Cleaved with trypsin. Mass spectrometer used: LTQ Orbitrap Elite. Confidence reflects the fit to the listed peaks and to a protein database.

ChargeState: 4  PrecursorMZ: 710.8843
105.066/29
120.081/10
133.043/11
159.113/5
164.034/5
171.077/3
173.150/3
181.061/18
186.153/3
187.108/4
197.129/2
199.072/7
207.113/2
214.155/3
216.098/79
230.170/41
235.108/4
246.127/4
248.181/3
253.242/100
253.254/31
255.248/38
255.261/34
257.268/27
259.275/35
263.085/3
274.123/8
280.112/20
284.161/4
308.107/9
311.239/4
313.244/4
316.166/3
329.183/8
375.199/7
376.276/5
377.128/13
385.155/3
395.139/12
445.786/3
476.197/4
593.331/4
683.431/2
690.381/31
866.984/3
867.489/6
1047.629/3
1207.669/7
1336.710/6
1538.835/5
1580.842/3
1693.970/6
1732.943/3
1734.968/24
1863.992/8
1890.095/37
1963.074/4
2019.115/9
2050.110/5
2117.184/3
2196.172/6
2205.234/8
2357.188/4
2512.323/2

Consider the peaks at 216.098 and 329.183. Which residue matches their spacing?
The distance between the peaks is 113.085, which fits the residue mass of leucine or isoleucine (L/I), 113.084.

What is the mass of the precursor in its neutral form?
M = (m/z − 1.00728) × 4 = 2839.508 Da.

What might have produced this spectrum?
SQIC[+57.0215]FSVEPVK[+229.1629]EC[+57.0215]K[+229.1629]PGC[+57.0215]K[+229.1629] (confidence 99%)

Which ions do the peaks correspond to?
376.276 -> y1, 593.331 -> y3, 690.381 -> y4, 1047.629 -> y5, 1207.669 -> y6, 1336.710 -> y7, 1693.970 -> y8, 1890.095 -> y10, 2019.115 -> y11, 2205.234 -> y13, 2512.323 -> y15, 216.098 -> b2, 329.183 -> b3, 199.072 -> b2-NH3, 377.128 -> internal C[+57.0215]FS-H2O, 395.139 -> internal C[+57.0215]FS, 683.431 -> internal EPVK[+229.1629], 120.081 -> imm. F, 133.043 -> imm. C(cam), 230.170 -> intact tag

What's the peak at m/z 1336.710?
The m/z 1336.710 peak is y7, meaning the last 7 residues (ECKPGCK), charge 1+.

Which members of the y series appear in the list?
y1, y3, y4, y5, y6, y7, y8, y10, y11, y13 and y15.

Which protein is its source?
Vitellogenin (MGAL_10B083961, A0A8B6F3S5), residues 2475 to 2492.

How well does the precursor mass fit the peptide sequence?
Since the calculated m/z is 710.8824, the error works out to +2.7 ppm.